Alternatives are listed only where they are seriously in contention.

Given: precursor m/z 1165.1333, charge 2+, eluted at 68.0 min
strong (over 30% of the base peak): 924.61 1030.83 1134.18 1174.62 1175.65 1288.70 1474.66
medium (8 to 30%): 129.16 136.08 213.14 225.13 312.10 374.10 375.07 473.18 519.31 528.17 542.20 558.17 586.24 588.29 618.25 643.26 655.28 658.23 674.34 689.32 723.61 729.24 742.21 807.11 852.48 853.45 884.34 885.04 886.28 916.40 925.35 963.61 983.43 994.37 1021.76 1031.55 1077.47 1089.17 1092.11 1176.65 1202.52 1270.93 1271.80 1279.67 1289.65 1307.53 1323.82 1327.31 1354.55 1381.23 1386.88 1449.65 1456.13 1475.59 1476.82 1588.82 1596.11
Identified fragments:
* 519.31 = y5
* 618.25 = y6
* 852.48 = y8
* 1077.47 = y10
* 1174.62 = y11
* 1288.70 = y12
* 1474.66 = y14
* 924.61 = y17++
* 1030.83 = y19++
* 742.21 = b7
* 1092.11 = b21++
* 129.16 = y1-H2O
* 136.08 = imm. Y
* 1289.65 = y12 iso1
* 1475.59 = y14 iso1
Peptide: LGVPDPYLSVNPPQPHVSALTK (confidence 0.99)
Mods: none; Formula: C107H169N27O31; Precursor mass error: +1.8 ppm; Cleavages seen: 11 of 21; Precursor neutral mass: 2328.252 Da; Order taken from the database: L1-V3, P4-D5, P6-Y7, S9-V10, P13-Q14, P15-H16, S18-T21

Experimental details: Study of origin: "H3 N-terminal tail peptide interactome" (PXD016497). The sample was prepared from Xenopus laevis. Conditions of this sample: material: egg extract; extract: biotinylated H3.3 N-terminal tail peptide pull-down, streptavidin beads. Proteins were subjected to digestion with trypsin. Instrument and fragmentation method: Orbitrap Fusion, HCD. The fragment scans are low resolution (about ±0.5 m/z).